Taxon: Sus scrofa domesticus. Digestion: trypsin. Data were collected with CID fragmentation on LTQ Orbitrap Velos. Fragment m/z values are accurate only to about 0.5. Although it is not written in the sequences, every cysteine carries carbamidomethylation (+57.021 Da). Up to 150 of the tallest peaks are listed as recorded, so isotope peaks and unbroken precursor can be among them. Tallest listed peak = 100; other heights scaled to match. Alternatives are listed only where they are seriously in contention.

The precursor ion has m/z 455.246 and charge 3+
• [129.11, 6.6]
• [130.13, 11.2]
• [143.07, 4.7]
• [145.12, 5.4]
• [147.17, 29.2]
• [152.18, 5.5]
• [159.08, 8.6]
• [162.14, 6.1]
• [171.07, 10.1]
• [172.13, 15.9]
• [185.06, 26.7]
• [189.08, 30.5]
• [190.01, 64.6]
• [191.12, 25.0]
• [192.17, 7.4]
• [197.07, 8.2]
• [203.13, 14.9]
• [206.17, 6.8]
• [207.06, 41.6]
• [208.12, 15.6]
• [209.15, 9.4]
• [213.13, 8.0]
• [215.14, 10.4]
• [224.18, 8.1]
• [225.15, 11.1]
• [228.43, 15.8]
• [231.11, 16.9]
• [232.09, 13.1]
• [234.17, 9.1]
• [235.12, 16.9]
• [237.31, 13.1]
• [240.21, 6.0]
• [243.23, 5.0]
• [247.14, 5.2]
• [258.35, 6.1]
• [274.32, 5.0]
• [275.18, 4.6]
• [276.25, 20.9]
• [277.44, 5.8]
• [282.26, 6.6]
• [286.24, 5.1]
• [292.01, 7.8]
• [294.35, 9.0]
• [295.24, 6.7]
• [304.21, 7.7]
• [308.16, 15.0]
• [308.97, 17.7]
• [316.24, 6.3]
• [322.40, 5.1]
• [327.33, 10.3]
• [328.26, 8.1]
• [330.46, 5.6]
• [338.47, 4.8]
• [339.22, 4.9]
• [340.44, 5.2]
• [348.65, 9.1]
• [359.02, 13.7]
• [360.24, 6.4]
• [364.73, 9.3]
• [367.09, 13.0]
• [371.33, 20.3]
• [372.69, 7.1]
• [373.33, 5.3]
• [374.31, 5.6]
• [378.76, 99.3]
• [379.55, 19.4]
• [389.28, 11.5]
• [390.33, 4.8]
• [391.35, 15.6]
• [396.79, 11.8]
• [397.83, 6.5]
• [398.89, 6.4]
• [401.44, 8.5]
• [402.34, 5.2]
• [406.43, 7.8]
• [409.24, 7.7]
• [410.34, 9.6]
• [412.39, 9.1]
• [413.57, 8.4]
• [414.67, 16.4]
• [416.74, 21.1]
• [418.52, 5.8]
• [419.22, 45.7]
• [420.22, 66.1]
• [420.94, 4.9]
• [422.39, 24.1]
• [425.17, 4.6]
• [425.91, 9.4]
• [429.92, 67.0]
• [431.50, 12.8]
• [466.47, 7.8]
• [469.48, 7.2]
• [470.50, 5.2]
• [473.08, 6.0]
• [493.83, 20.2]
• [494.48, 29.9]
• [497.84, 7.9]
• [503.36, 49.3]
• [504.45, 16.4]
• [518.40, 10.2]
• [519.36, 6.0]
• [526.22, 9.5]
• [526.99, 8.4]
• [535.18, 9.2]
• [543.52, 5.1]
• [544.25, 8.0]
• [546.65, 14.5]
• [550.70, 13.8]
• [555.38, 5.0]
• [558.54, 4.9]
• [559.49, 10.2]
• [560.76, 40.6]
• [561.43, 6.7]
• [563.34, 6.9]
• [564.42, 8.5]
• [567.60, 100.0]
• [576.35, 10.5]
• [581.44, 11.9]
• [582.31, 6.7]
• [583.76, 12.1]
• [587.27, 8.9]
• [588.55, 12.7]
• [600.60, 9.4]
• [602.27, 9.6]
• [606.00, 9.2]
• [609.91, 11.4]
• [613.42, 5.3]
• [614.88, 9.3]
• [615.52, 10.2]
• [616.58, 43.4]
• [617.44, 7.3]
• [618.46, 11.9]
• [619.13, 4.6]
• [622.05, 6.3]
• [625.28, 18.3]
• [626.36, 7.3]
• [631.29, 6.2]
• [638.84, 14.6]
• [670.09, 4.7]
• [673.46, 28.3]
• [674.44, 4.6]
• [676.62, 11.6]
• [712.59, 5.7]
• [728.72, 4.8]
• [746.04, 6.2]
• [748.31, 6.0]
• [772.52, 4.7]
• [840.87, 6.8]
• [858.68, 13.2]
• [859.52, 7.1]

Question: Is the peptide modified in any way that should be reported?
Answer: The answer is no.

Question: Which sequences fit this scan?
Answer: DDFKGGKINLEK
Certainty: near certain

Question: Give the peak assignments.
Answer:
567.60,y10²⁺
378.76,y10³⁺
429.92,y8²⁺
503.36,y4
147.17,y1
276.25,y2
371.33,y3-H2O
493.83,y9²⁺
231.11,b2
504.45,y4 M+1
203.13,a2
431.50,b8²⁺
389.28,y3
130.13,y1-NH3
401.44,y7²⁺
213.13,b2-H2O
563.34,b5

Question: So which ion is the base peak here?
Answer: m/z 567.60, ion y10²⁺, the last 10 residues (FKGGKINLEK), charge 2+.